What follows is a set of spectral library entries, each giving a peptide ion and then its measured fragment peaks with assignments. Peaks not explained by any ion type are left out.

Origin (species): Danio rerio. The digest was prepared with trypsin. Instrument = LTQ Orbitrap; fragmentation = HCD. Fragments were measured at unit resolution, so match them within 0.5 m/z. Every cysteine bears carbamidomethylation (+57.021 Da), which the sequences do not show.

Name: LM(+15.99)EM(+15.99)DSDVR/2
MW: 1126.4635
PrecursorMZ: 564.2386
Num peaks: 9
158.04 21 y1-NH3+
261.26 28 b2+
274.20 100 y2+
372.25 24 b3-H2O+ or y3-NH3+
476.04 71 y4+
652.36 11 b5+
738.27 40 y6+
867.25 24 y7+
1014.36 22 y8+
Match probability: 98%